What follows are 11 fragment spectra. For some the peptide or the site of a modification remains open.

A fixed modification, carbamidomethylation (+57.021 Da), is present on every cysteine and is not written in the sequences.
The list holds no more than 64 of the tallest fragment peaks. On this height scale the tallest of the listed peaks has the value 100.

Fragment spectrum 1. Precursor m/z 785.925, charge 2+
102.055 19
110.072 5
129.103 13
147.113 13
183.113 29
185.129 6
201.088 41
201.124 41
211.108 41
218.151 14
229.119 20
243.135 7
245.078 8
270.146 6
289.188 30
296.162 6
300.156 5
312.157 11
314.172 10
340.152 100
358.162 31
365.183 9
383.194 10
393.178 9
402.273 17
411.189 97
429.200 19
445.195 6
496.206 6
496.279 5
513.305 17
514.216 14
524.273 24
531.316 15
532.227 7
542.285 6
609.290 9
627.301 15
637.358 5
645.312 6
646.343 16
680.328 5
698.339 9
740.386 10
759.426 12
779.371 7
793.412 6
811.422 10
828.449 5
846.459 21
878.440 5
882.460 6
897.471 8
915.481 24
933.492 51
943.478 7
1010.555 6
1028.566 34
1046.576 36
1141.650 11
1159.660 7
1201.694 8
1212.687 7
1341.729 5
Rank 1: [-18.0106]-EVEALLSSIDEIAAK at M+1 (very high)
Molecular formula: C69H116N16O25 | Intensity explained: 86% | Neutral mass: 1569.835 Da (M+1 peak)
Peak labels: 147.113 y1; 218.151 y2; 289.188 y3; 402.273 y4; 531.316 y5; 646.343 y6; 759.426 y7; 846.459 y8; 933.492 y9; 1046.576 y10; 1159.660 y11; 211.108 b2; 340.152 b3; 411.189 b4; 524.273 b5; 637.358 b6; 811.422 b8; 129.103 y1-H2O; 201.124 y2-NH3; 513.305 y5-H2O; 828.449 y8-H2O; 915.481 y9-H2O; 1028.566 y10-H2O; 1141.650 y11-H2O; 1212.687 y12-H2O; 1341.729 y13-H2O; 393.178 b4-H2O; 793.412 b8-H2O; 183.113 a2; 312.157 a3; 383.194 a4; 496.279 a5; 185.129 int AL; 201.088 int EA; 229.119 int VE; 243.135 int EI; 245.078 int DE; 296.162 int EAL-H2O; 300.156 int VEA; 314.172 int EAL; 358.162 int IDE; 429.200 int DEIA; 445.195 int SIDE; 102.055 imm. E

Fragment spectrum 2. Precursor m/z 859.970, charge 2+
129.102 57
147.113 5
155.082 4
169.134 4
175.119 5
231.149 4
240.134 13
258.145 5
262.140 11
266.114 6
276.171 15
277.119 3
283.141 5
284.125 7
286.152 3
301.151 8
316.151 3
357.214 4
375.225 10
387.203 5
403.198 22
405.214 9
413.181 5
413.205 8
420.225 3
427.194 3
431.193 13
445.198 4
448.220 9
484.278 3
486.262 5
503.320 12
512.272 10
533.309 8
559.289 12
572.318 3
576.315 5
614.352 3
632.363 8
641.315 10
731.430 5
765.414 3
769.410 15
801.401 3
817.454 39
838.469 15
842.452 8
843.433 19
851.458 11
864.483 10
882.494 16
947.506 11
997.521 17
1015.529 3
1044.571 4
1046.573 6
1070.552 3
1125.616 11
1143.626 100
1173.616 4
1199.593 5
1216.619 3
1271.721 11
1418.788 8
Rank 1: none found
Neutral mass: 1717.925 Da

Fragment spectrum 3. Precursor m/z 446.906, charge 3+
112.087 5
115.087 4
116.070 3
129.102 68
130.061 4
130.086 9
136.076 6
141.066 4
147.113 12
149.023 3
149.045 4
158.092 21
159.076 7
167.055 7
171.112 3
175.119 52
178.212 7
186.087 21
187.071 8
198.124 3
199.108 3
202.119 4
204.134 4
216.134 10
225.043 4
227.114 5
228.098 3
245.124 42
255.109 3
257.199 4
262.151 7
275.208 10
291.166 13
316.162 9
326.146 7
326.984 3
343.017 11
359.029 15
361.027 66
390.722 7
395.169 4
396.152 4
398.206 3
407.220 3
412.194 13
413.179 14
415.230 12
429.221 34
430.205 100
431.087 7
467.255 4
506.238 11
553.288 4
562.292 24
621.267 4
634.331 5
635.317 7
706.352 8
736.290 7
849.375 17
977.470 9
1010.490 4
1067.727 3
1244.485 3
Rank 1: no reliable match
Neutral mass: 1337.696 Da

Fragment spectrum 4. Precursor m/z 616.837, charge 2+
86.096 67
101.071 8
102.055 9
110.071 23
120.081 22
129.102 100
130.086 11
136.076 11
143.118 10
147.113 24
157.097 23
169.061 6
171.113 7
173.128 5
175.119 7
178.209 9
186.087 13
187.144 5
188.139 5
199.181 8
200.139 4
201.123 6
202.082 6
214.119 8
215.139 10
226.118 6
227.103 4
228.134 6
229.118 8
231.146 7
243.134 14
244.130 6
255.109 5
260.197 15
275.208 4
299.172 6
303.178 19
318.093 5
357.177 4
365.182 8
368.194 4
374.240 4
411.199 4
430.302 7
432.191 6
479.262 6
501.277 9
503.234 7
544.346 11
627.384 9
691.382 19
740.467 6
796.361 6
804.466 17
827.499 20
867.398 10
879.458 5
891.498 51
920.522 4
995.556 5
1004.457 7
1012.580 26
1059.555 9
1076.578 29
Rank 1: [+42.0106]-IGQSIM[+15.9949]NGIIK at M+1 (high)
Molecular formula: C53H94N14O17S | Intensity explained: 55% | Neutral mass: 1231.659 Da (M+1 peak)
Peak labels: 147.113 y1; 260.197 y2; 430.302 y4; 544.346 y5; 691.382 y6; 804.466 y7; 891.498 y8; 1076.578 y10; 129.102 y1-H2O; 130.086 y1-NH3; 627.384 y6-CH4SO; 740.467 y7-CH4SO; 827.499 y8-CH4SO; 501.277 y9-H2O(2+); 1012.580 y10-CH4SO; 1059.555 y10-NH3; 432.191 int IM[+15.9949]NG; 86.096 imm. L/I; 101.071 imm. Q

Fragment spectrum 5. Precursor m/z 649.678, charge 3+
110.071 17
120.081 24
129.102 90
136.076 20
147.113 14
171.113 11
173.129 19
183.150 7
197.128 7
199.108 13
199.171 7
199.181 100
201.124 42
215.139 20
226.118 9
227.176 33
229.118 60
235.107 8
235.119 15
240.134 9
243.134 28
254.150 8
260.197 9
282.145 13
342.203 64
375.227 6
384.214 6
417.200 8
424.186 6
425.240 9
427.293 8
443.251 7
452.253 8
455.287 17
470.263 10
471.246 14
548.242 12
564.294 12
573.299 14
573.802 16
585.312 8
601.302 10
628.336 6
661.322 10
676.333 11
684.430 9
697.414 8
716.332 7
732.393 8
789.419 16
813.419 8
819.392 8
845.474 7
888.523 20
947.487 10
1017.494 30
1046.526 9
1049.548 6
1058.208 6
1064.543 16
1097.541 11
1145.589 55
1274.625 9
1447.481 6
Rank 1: unknown
Neutral mass: 1946.012 Da

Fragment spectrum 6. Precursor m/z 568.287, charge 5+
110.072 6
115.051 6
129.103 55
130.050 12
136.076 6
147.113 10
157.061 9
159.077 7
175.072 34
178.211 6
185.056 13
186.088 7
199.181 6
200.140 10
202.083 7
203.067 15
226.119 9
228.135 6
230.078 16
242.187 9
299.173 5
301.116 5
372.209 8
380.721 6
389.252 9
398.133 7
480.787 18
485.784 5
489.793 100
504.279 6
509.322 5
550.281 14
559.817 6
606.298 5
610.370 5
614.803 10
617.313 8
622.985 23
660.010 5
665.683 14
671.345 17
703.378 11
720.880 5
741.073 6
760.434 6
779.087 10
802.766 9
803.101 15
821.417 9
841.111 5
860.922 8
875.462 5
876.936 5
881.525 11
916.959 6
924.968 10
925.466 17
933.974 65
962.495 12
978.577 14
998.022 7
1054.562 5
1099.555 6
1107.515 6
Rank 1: DSNN[+0.9840]ANILKPQSNVLEHSDQKDNKK (very low); DSNNAN[+0.9840]ILKPQSNVLEHSDQKDNKK (very low); DSN[+0.9840]NANILKPQSNVLEHSDQKDNKK (very low)
Neutral mass: 2836.399 Da
Peak labels under the best match: 147.113 y1; 389.252 y3; 504.279 y4; 760.434 y6; 380.721 y6(2+); 875.462 y7; 962.495 y8; 1099.555 y9; 550.281 y9(2+); 614.803 y10(2+); 671.345 y11(2+); 720.880 y12(2+); 821.417 y14(2+); 933.974 y16(2+); 622.985 y16(3+); 998.022 y17(2+); 665.683 y17(3+); 1054.562 y18(2+); 703.378 y18(3+); 741.073 y19(3+); 779.087 y20(3+); 802.766 y21(3+); 841.111 y22(3+); 203.067 b2; 129.103 y1-H2O; 372.209 y6-NH3(2+); 876.936 y15-NH3(2+); 924.968 y16-H2O(2+); 925.466 y16-NH3(2+); 185.056 b2-H2O; 175.072 a2; 186.088 int AN; 200.140 int NI-CO; 202.083 int SN; 226.119 int PQ; 228.135 int NI; 230.078 int NN[+0.9840]; 242.187 int LK; 299.173 int ANI; 301.116 int NN[+0.9840]A; 110.072 imm. H; 803.101 y21(3+) M+1

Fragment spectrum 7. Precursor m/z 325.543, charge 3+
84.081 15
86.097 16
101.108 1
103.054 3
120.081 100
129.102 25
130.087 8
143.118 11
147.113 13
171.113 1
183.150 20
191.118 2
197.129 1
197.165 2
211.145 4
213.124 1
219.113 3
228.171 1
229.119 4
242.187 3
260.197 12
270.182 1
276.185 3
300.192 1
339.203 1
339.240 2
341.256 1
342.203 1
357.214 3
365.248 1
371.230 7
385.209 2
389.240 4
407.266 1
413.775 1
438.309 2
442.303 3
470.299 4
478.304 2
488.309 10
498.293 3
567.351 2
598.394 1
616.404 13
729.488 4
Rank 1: KDILKN[+0.9840]IK at M+2 (very high)
Molecular formula: C44H81N11O13 | Intensity explained: 39% | Neutral mass: 973.607 Da (M+2 peak)
Peak labels: 147.113 y1; 260.197 y2; 616.404 y5; 729.488 y6; 365.248 y6(2+); 357.214 b3; 470.299 b4; 598.394 b5; 129.102 y1-H2O; 130.087 y1-NH3; 242.187 y2-H2O; 300.192 y5-NH3(2+); 339.203 b3-H2O; 101.108 a1; 442.303 a4; 342.203 int DIL; 84.081 imm. K-NH3; 86.097 imm. L/I

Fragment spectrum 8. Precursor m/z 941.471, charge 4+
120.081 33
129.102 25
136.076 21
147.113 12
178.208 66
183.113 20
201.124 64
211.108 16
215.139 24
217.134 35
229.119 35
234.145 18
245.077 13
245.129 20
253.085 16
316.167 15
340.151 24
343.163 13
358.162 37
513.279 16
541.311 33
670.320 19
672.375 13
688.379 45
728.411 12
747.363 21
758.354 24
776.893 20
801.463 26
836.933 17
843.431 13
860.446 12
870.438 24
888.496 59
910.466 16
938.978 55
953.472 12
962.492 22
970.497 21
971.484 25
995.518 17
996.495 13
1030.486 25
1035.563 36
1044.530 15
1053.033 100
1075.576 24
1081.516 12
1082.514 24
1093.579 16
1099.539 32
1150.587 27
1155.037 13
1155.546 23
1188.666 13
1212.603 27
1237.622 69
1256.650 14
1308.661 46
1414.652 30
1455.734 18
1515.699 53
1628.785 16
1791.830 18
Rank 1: no peptide assigned
Neutral mass: 3761.855 Da

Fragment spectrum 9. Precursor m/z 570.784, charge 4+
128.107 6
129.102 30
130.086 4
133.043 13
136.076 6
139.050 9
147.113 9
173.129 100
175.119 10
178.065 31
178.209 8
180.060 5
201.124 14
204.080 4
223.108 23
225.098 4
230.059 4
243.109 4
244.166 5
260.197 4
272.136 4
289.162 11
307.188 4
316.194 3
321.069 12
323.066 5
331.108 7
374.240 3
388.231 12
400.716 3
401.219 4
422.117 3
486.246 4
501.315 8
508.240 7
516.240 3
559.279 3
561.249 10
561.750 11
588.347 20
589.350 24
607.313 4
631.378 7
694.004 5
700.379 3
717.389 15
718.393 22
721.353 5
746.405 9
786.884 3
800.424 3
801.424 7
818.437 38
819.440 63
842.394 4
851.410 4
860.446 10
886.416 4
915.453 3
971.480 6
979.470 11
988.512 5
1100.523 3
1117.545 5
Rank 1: SISYKEVNNQEQNN[+0.9840]EKNLK (high)
Molecular formula: C95H154N28O37 | Intensity explained: 37% | Neutral mass: 2279.107 Da
Peak labels: 147.113 y1; 260.197 y2; 374.240 y3; 631.378 y5; 316.194 y5(2+); 746.405 y6; 860.446 y7; 988.512 y8; 1117.545 y9; 559.279 y9(2+); 786.884 y13(2+); 851.410 y14(2+); 915.453 y15(2+); 694.004 y17(3+); 201.124 b2; 129.102 y1-H2O; 130.086 y1-NH3; 307.188 y5-H2O(2+); 971.480 y8-NH3; 486.246 y8-NH3(2+); 1100.523 y9-NH3; 842.394 y14-H2O(2+); 173.129 a2; 508.240 int SYKE; 136.076 imm. Y

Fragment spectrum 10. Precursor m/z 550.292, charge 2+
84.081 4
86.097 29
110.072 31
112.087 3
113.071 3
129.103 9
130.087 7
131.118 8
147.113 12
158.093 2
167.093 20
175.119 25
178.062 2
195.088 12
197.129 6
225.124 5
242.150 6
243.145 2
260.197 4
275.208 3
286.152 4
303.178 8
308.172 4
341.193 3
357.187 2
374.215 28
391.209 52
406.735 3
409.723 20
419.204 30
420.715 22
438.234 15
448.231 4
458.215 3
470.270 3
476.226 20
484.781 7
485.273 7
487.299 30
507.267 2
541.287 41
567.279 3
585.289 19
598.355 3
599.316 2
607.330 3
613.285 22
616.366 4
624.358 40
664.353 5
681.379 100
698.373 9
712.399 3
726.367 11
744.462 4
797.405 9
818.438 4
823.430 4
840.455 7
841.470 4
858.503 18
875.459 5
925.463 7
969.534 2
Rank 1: [-18.0106]-EIGHGHLAQR (very high)
Molecular formula: C47H74N18O13 | Intensity explained: 80% | Neutral mass: 1098.569 Da
Peak labels: 175.119 y1; 303.178 y2; 374.215 y3; 487.299 y4; 624.358 y5; 681.379 y6; 341.193 y6(2+); 818.438 y7; 409.723 y7(2+); 875.459 y8; 438.234 y8(2+); 225.124 b2; 419.204 b4; 476.226 b5; 613.285 b6; 726.367 b7; 797.405 b8; 925.463 b9; 158.093 y1-NH3; 286.152 y2-NH3; 357.187 y3-NH3; 470.270 y4-NH3; 607.330 y5-NH3; 664.353 y6-NH3; 458.215 b5-H2O; 197.129 a2; 391.209 a4; 448.231 a5; 585.289 a6; 698.373 a7; 541.287 precursor-H2O(2+); 167.093 int GH-CO; 195.088 int GH; 308.172 int IGH; 86.097 imm. L/I; 110.072 imm. H; 112.087 imm. R-NH3

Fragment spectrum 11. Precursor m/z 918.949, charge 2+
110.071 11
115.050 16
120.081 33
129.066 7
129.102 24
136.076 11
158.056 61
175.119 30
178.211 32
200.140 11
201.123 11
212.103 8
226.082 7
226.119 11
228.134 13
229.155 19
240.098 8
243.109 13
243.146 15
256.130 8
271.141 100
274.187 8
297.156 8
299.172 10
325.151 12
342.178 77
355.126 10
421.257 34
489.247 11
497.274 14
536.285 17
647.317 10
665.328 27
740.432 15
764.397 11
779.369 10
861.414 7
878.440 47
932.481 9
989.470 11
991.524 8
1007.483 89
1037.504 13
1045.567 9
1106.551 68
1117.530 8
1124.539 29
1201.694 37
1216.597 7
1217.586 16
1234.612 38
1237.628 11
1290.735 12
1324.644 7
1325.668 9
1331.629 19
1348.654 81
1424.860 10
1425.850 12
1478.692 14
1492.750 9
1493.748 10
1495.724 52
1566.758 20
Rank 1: [+42.0106]-N[+0.9840]IAFNQVENVEDFVR (high)
Molecular formula: C81H121N21O28 | Intensity explained: 55% | Neutral mass: 1835.883 Da
Peak labels: 175.119 y1; 274.187 y2; 421.257 y3; 536.285 y4; 665.328 y5; 764.397 y6; 878.440 y7; 1007.483 y8; 1106.551 y9; 1234.612 y10; 1348.654 y11; 1495.724 y12; 1566.758 y13; 647.317 y5-H2O; 861.414 y7-NH3; 989.470 y8-H2O; 1216.597 y10-H2O; 1217.586 y10-NH3; 1331.629 y11-NH3; 1478.692 y12-NH3; 200.140 int QV-CO; 228.134 int QV; 243.109 int NQ; 342.178 int NQV; 489.247 int FNQV; 120.081 imm. F

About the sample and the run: Derived from Borreliella burgdorferi.